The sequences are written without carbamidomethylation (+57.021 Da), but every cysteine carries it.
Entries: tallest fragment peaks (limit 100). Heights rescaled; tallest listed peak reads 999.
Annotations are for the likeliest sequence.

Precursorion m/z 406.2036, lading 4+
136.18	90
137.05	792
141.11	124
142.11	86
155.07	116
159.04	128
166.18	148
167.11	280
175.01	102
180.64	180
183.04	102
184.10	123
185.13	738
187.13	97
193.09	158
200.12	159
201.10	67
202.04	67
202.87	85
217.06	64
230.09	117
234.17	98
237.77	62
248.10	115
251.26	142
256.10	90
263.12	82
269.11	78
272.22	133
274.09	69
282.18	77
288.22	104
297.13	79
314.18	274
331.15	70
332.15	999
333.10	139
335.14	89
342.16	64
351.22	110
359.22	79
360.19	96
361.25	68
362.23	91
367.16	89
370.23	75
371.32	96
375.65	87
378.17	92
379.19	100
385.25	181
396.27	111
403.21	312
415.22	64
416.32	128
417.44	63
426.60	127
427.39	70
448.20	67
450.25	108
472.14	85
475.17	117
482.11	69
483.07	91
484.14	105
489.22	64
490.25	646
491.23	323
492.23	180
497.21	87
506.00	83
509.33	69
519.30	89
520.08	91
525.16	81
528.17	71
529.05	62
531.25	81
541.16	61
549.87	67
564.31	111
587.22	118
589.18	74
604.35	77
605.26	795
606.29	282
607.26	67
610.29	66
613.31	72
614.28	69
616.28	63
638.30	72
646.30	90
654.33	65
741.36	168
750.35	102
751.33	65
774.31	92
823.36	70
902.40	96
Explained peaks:
332.15: y2
605.26: y5
185.13: y1
490.25: y4
403.21: y3
314.18: y2-H2O
385.25: y3-H2O
741.36: y6
200.12: a2
587.22: y5-H2O
371.32: y6^2+
646.30: b11^2+
610.29: b10^2+
Sequences that fit: {"NIR[Label:13C(6)15N(4)]DNEEK[Label:13C(6)15N(2)]DSAFR[Label:13C(6)15N(4)]": "99%"}
PTMs: a heavy SILAC label on R3, a heavy SILAC label on K8 and a heavy SILAC label on R13
Chemical formula: C47[13C]18H104N12[15N]10O25
Calculated mass: 1620.7850 Da
Mass error: +0.2 ppm
Measured neutral mass: 1620.785 Da

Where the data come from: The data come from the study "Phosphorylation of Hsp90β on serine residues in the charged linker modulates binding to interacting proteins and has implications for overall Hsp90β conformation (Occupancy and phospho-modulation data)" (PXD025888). Biological source: Homo sapiens. Data acquired on Orbitrap Fusion. Fragment masses are of low resolution, good to about 0.5 m/z.